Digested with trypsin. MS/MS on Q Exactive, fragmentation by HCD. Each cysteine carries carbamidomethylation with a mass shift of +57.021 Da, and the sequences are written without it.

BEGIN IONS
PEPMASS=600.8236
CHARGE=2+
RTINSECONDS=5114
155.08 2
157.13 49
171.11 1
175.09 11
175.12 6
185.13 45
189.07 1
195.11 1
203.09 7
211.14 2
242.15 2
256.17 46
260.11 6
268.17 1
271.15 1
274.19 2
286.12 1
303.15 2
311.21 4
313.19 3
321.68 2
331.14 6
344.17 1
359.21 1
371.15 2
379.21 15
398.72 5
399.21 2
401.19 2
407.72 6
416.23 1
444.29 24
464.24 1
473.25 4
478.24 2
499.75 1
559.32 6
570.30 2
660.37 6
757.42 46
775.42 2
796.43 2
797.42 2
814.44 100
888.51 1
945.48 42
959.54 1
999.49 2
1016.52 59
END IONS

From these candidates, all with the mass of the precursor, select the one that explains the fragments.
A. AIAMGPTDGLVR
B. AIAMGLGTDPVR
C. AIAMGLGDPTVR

It is A, AIAMGPTDGLVR.

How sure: near certain
Identified fragments:
ion	m/z
y8	814.44
y10	1016.52
a2	157.13
y7	757.42
b3	256.17
b2	185.13
y9	945.48
y4	444.29
y7²⁺	379.21
internal AM-CO	175.09
internal AM	203.09
y6	660.37
y8²⁺	407.72
y5	559.32
internal AMG	260.11
y1	175.12
y8-H2O²⁺	398.72
y9²⁺	473.25
y8-NH3	797.42
y6-H2O²⁺	321.68
y8-NH3²⁺	399.21
internal GP	155.08
y2	274.19
y10-NH3	999.49
y8-H2O	796.43
internal GPTD	371.15
y9-H2O²⁺	464.24
y10-H2O²⁺	499.75
internal GL	171.11
internal MG	189.07
internal MGP	286.12